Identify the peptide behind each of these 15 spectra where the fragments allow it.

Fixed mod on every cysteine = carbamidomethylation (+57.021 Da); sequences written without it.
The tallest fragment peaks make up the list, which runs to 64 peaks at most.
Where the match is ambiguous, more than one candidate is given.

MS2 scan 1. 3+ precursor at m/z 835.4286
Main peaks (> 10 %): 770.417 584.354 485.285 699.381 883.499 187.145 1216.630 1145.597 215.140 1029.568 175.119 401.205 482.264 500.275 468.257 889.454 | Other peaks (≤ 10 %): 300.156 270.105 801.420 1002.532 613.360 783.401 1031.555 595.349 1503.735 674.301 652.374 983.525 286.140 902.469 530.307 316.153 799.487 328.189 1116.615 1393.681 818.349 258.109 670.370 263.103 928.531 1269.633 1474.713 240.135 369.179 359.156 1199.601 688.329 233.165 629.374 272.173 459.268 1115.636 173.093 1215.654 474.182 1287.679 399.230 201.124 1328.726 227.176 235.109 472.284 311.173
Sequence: TIADVLGMTVDTAADFLADVPAAAR
Certainty: almost certain
Explained intensity: 80%; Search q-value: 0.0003; Protein match: UvrABC system protein A (uvrA1, A0ABY3YVK4); Residues the ladder does not order: T1-I2, A3-D4, G7-M8, D11-T12, P21-A24
Assignments: int TA 173.09; y1 175.12; a2 187.15; int TV 201.12; b2 215.14; int DF-CO 235.11; int PAA 240.14; int AAD 258.11; int DF 263.10; int ADV 286.14; int IAD 300.16; int PAAA 311.17; int TVD 316.15; int DVL 328.19; int DTAA 359.16; b4 401.21; y5-NH3 468.26; b5-H2O 482.26; y5 485.29; b5 500.28; y6 584.35; b6-H2O 595.35; b6 613.36; b7-H2O 652.37; y7 699.38; y8 770.42; b8 801.42; y9 883.50; b9 902.47; b10-H2O 983.53; y11 1145.60; b12-H2O 1199.60; y12 1216.63; y13 1287.68; b15 1474.71; y15 1503.74

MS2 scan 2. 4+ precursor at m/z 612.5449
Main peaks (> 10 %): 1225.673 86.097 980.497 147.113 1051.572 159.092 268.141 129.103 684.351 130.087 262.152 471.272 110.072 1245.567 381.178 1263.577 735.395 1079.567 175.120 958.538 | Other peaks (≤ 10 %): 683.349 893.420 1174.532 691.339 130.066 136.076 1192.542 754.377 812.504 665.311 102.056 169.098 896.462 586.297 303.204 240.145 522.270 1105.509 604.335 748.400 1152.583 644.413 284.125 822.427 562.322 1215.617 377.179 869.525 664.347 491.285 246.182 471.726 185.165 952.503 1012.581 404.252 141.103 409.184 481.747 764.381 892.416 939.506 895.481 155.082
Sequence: HGDVLPEGHYSAPPADLNSIDSR
Certainty: highly likely
Explained intensity: 26%; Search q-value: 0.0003; Protein match: Diaminopimelate decarboxylase (lysA1, A0ABY3Z065); Residues the ladder does not order: H1-V4, P6-H9, P13-L17, N18-I20
Assignments: imm L/I 86.10; imm E 102.06; imm H 110.07; imm Y 136.08; y1 175.12; y2 262.15; int PEG 284.13; y3 377.18; int PPAD 381.18; b4 409.18; b9(2+) 471.73; b5 522.27; y6 691.34; b10 1105.51; b11-H2O 1174.53; b11 1192.54; b12-H2O 1245.57; b12 1263.58

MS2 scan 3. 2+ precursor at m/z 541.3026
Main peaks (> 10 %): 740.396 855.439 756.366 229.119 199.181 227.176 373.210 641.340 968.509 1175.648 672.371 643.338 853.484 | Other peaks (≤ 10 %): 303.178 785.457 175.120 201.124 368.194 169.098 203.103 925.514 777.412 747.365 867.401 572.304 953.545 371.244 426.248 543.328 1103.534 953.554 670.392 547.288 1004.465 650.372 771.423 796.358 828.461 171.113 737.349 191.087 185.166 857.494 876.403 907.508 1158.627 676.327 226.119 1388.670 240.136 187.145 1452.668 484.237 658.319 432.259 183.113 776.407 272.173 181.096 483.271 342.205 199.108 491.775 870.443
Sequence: LLVDGSAPGPR
Certainty: almost certain
Explained intensity: 25%; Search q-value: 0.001; Protein match: Aerobic glycerol-3-phosphate dehydrogenase (glpD2, A0ABY3ZA67); Residues the ladder does not order: G5-A7, P8-G9
Assignments: y1 175.12; a2 199.18; int APG 226.12; b2 227.18; y2 272.17; y4 426.25; y7 641.34; y8 756.37; y9 855.44

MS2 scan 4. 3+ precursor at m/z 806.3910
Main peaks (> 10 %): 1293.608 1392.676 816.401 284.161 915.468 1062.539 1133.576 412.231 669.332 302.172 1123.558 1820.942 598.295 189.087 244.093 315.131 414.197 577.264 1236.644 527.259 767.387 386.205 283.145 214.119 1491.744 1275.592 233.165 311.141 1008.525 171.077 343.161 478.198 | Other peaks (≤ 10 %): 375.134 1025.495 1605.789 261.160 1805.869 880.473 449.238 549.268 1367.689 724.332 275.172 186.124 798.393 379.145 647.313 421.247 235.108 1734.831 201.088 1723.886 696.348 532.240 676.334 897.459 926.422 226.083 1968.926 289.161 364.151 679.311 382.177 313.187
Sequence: TSLFYAENVVCAFVFAADHGAK
Certainty: almost certain
Explained intensity: 82%; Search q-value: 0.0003; Protein match: Thermophilic serine proteinase (SRIMR7_31970, A0ABY3Z8Z8); Residues the ladder does not order: T1-S2, G20-K22
Assignments: b2-H2O 171.08; int NV-CO 186.12; b2 189.09; int AE 201.09; int NV 214.12; int EN-H2O 226.08; int LF-CO 233.17; int YA 235.11; int EN 244.09; int LF 261.16; y3 275.17; int FY-CO 283.15; b3-H2O 284.16; b3 302.17; int FY 311.14; int NVV 313.19; int AEN 315.13; int ENV 343.16; int YAE 364.15; int CAF 379.15; int FYA 382.18; y4 412.23; int AENV 414.20; a4 421.25; b4 449.24; y5 527.26; y6 598.30; y12(2+) 647.31; y7 669.33; y8-H2O 798.39; y8 816.40; y9-H2O 897.46; y9 915.47; b8 926.42; b9 1025.50; y10 1062.54; y11 1133.58; y12-H2O 1275.59; y12 1293.61; y13 1392.68; y14 1491.74; y15 1605.79; y16 1734.83; y17 1805.87; y18 1968.93

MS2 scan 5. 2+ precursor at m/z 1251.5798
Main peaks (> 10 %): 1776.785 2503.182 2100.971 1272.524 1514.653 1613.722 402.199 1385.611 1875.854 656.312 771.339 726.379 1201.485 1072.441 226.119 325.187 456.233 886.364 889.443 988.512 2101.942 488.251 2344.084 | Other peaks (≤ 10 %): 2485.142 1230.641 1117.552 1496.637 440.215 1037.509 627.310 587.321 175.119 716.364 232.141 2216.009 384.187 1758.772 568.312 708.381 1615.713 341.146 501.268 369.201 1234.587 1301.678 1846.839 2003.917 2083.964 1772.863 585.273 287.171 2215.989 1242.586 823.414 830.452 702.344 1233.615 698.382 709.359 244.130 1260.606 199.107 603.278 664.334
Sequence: SAKDPQVYVEIAEWDDAESHGR
Certainty: almost certain
Explained intensity: 83%; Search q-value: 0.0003; Protein match: Long-chain-fatty-acid--CoA ligase (lcfB1, A0ABY3YSN3); Residues the ladder does not order: S1-A2
Assignments: y1 175.12; int PQ 226.12; y2 232.14; int KD 244.13; b3 287.17; int PQV 325.19; int DPQ 341.15; y3 369.20; b4-H2O 384.19; b4 402.20; int DPQV 440.22; y4 456.23; int PQVY 488.25; y5 585.27; int PQVYV 587.32; b6 627.31; y6 656.31; a7 698.38; b7-NH3 709.36; int PQVYVE 716.36; b7 726.38; y7 771.34; y8 886.36; b8 889.44; b9 988.51; y9 1072.44; b10 1117.55; y10 1201.49; b11 1230.64; precursor-H2O(2+) 1242.59; y11 1272.52; b12 1301.68; y12 1385.61; y13-H2O 1496.64; y13 1514.65; y14 1613.72; y15-H2O 1758.77; y15 1776.79; b16 1846.84; y16 1875.85; y17 2003.92; y18 2100.97; y19 2215.99; y20 2344.08

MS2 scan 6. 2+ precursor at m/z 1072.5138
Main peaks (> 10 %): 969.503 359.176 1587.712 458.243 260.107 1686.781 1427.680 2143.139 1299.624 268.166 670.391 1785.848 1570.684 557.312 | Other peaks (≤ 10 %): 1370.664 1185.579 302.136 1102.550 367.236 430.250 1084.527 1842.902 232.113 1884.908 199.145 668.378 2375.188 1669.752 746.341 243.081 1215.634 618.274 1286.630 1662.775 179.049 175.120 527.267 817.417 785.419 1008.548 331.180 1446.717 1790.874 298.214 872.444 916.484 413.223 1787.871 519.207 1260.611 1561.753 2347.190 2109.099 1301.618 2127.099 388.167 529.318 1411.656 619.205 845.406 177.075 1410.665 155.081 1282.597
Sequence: VCVVVCGANTDPSDLVRPGE
Certainty: almost certain
Explained intensity: 81%; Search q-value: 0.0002; Protein match: Phenylserine dehydratase (psdht, A0ABY3ZDT4); Residues the ladder does not order: V1-C2, P18-E20
Assignments: int PG 155.08; int VV 199.15; a2 232.11; b2 260.11; int VVV 298.21; y3 302.14; a3 331.18; b3 359.18; int VCGA 388.17; a4 430.25; b4 458.24; a5 529.32; b5 557.31; int PSDLVR 668.38; y6 670.39; y7 785.42; b8 845.41; y8 872.44; y9 969.50; y10 1084.53; y11 1185.58; y12-NH3 1282.60; y12 1299.62; y13 1370.66; y14-NH3 1410.67; y14-NH3 iso1 1411.66; y14 1427.68; b15-NH3 1570.68; b15 1587.71; b16-NH3 1669.75; b16 1686.78; y17 1785.85; b17 1842.90; y18 1884.91

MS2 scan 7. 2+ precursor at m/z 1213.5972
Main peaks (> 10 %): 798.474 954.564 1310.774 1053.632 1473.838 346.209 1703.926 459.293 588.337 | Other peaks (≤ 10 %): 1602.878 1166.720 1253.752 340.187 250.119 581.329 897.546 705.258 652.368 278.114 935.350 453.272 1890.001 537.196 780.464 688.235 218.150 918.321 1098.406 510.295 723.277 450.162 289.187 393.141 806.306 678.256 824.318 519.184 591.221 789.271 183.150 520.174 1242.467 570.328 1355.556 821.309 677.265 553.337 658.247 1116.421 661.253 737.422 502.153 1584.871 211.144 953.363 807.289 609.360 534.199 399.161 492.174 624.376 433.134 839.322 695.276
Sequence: NYDGSWTEYGSLVGVPIELGAAK
Certainty: almost certain
Explained intensity: 90%; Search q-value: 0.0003; Protein match: Sulfurtransferase (SRIMR7_16605, A0ABY3Z0J4); Residues the ladder does not order: N1-Y2, P16-I17, A22-K23
Assignments: int PI-CO 183.15; int PI 211.14; y2 218.15; a2 250.12; b2 278.11; y3 289.19; int PIE 340.19; y4 346.21; b3 393.14; b4-NH3 433.13; b4 450.16; int PIEL 453.27; y5 459.29; int PIELG 510.30; b5-H2O 519.18; b5-NH3 520.17; b5 537.20; y6-H2O 570.33; int PIELGA 581.33; y6 588.34; a6 695.28; b6-H2O 705.26; b6 723.28; y15(2+) 737.42; y8-H2O 780.46; y8 798.47; b7-H2O 806.31; b7-NH3 807.29; b7 824.32; y9 897.55; b8-H2O 935.35; b8 953.36; y10 954.56; y11 1053.63; b9 1116.42; y12 1166.72; b11-H2O 1242.47; y13 1253.75; y14 1310.77; b12-H2O 1355.56; y15 1473.84; y16-H2O 1584.87; y16 1602.88; y17 1703.93; y18 1890.00

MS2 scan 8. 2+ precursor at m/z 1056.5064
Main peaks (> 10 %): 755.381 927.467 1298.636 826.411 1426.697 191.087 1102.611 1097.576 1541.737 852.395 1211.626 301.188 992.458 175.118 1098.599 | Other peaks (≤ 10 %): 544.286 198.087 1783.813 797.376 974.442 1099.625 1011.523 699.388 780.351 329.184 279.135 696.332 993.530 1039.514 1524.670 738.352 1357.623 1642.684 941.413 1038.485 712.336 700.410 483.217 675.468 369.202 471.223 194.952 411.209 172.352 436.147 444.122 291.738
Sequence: GSAINQDGASNGITAPNGPSQR
Certainty: almost certain
Explained intensity: 67%; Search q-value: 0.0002; Protein match: Erythronolide synthase, modules 1 and 2 (eryA4, A0ABY3YT70); Residues the ladder does not order: G1-I4, N5-Q6, G8-A9, G12-I13, P16-N17, G18-Q21
Assignments: y1 175.12; b3-H2O 198.09; a4 301.19; b4 329.18; int INQD 471.22; y5 544.29; y7-NH3 738.35; y7 755.38; y8 826.41; y9 927.47; y11 1097.58; y12 1211.63; y13 1298.64; b15 1357.62; y15 1426.70; y16 1541.74; y18 1783.81

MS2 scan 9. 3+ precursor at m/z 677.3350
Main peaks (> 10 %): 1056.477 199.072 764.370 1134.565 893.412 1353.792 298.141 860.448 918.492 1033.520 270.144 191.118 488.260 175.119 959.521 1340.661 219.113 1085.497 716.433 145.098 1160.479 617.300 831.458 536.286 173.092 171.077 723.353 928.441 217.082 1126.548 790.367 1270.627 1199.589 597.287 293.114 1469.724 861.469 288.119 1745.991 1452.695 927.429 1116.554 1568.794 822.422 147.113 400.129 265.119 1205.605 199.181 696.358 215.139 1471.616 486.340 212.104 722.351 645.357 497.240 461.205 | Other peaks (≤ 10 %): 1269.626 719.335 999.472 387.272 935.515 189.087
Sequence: GTAEGVECGPLVSQQQLEK
Certainty: about even
Assignments: y1 147.11; b3-H2O 212.10; b6-H2O 497.24; y5 645.36; y7 860.45; y8 959.52

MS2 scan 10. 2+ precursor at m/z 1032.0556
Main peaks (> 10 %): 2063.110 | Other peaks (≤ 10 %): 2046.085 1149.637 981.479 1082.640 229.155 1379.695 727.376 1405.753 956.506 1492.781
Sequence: RAPAPAGSGTDEVVALWLPR
Certainty: about even
Assignments: b11 981.48; y9 1082.64; b15 1379.70; b16 1492.78; precursor 2063.11

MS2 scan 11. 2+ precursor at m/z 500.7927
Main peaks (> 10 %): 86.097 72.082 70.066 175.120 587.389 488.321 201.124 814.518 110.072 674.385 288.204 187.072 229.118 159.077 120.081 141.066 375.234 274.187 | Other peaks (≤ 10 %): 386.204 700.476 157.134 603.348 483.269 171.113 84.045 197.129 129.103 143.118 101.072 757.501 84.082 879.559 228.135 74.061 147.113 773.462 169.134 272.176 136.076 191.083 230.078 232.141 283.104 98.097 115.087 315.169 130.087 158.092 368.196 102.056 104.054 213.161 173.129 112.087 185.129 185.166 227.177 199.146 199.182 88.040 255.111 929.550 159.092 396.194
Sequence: ADGGLVLSLR
Certainty: almost certain
Explained intensity: 57%; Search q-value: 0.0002; Protein match: L-arabinolactonase (araB1, A0ABY3ZAB3); Residues the ladder does not order: none
Assignments: imm V 72.08; imm L/I 86.10; imm D 88.04; imm R-NH3 112.09; int GL-CO 143.12; y1-NH3 158.09; a2 159.08; int GL 171.11; int LS-CO 173.13; y1 175.12; int LV-CO 185.17; b2 187.07; int LS 201.12; int LV 213.16; int GGL 228.14; int DGG 230.08; b4-H2O 283.10; y2 288.20; y3 375.23; b5-H2O 396.19; y4 488.32; y5 587.39; y6 700.48; y7 757.50; y8 814.52; y9 929.55

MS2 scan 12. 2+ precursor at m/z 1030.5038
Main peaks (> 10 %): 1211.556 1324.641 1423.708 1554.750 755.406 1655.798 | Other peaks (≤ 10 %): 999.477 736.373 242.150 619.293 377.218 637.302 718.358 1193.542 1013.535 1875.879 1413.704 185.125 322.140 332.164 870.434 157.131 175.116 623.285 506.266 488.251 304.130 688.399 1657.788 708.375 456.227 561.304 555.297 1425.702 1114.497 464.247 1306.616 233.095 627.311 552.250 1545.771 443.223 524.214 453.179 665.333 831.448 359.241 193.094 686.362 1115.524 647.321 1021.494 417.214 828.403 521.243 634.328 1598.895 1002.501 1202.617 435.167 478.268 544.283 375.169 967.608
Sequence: ALGYTMVLPDEDKYSTTR
Certainty: almost certain
Explained intensity: 81%; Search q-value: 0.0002; Protein match: ATP-dependent zinc metalloprotease FtsH (ftsH1, A0ABY3Z1S7); Residues the ladder does not order: A1-L2, T16-R18
Assignments: int TM 233.10; b3 242.15; int GYT-H2O 304.13; int GYT 322.14; int TMV 332.16; y3 377.22; int GYTM 453.18; y4 464.25; a5 478.27; b5-H2O 488.25; b5 506.27; b6-H2O 619.29; y5 627.31; b6 637.30; a7 708.38; b7-H2O 718.36; b7 736.37; y6 755.41; y14(2+) 828.40; b8-H2O 831.45; y7 870.43; y8 999.48; precursor-H2O(2+) 1021.49; y9 1114.50; y10-H2O 1193.54; y10 1211.56; y11 1324.64; y12 1423.71; y13 1554.75; y14 1655.80; y16 1875.88

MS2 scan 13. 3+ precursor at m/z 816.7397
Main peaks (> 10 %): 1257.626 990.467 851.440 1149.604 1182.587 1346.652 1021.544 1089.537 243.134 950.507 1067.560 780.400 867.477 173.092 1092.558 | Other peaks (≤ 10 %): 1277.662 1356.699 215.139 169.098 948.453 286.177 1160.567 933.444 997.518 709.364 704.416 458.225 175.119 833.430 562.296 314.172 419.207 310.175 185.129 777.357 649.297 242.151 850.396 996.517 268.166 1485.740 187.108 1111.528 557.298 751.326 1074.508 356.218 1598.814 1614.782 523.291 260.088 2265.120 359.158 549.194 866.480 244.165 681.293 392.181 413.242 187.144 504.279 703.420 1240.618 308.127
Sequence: VSGDSGYLALEVPAVGGVQSHDYK
Certainty: almost certain
Explained intensity: 41%; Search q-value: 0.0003; Protein match: Secreted protein (SRIMR7_40320, A0ABY3ZE78); Residues the ladder does not order: V1-S2, G3-D4, S5-A9, G17-V18, S20-D22, Y23-K24
Assignments: b2-H2O 169.10; b2 187.11; int SGD 260.09; int VPA 268.17; int SGY 308.13; y2 310.18; int ALE 314.17; b4 359.16; int ALEV 413.24; y8-H2O(2+) 458.23; y5 649.30; y6 777.36; b9 850.40; y8 933.44; y9 990.47; b11-H2O 1074.51; y10 1089.54; y11 1160.57; y12 1257.63; y13 1356.70; y14 1485.74; y15 1598.81

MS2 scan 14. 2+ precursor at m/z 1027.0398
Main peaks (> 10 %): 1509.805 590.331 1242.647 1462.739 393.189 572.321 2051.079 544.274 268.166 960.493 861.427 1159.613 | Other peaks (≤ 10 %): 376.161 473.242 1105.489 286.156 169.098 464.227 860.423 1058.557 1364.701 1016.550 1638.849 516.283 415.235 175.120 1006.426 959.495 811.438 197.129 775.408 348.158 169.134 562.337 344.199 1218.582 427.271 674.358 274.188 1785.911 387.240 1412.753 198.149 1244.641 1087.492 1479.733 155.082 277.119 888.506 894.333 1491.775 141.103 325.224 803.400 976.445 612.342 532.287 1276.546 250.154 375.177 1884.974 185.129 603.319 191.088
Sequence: APVFEPGLPEQLTAAQATGR
Certainty: almost certain
Explained intensity: 41%; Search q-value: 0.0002; Protein match: UDP-glucose 6-dehydrogenase (ywqF1, A0ABY3Z2H8); Residues the ladder does not order: A1-P2, G7-L8, P9-E10, Q11-L12, Q16-G19
Assignments: a2 141.10; b2 169.10; y1 175.12; b3-H2O 250.15; b3 268.17; int PVF 344.20; a4 387.24; b4 415.24; int PVFE 473.24; a5 516.28; y5 532.29; b5 544.27; y6 603.32; y7 674.36; y8 775.41; b8 811.44; y10 1016.55; y12 1242.65; y14 1412.75; y15 1509.81; y16 1638.85; y17 1785.91; y18 1884.97

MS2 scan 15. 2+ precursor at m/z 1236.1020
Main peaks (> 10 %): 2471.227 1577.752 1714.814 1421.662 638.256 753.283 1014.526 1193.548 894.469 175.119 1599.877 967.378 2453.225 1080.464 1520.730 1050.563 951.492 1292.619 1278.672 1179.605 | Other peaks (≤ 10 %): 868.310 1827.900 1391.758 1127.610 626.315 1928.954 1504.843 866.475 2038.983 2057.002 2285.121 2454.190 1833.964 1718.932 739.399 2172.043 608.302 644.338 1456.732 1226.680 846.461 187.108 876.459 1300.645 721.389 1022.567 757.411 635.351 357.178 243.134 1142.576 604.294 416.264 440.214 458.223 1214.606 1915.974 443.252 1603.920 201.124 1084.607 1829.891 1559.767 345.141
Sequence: SVLDQTLHGVEVLIVDDCSTDR
Certainty: almost certain
Explained intensity: 82%; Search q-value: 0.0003; Protein match: CDP-glycerol:poly(Glycerophosphate) glycerophosphotransferase (tagF1, A0ABY3Z5T2); Residues the ladder does not order: S1-V2, C18-D21
Assignments: y1 175.12; b2 187.11; int DQT 345.14; int LDQ 357.18; int LDQT 458.22; b6-H2O 626.32; y5 638.26; b7-H2O 739.40; y6 753.28; b7 757.41; a8 866.48; y7 868.31; b8-H2O 876.46; b8 894.47; b9 951.49; y8 967.38; a10 1022.57; b10 1050.56; y9 1080.46; b11 1179.61; y10 1193.55; b12 1278.67; y11 1292.62; b13 1391.76; y12 1421.66; b14 1504.84; y13 1520.73; y14 1577.75; b15 1603.92; y15 1714.81; b16 1718.93; y16 1827.90; b17 1833.96; y17 1928.95; y18-H2O 2038.98; y18 2057.00; y19 2172.04; y20 2285.12; precursor 2471.23

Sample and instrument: The sample derives from Streptomyces rimosus subsp. rimosus. The proteins underwent trypsin digestion. Mass spectrometer used: Q Exactive HF. Charge deconvolution was applied to those fragments whose charge was readable.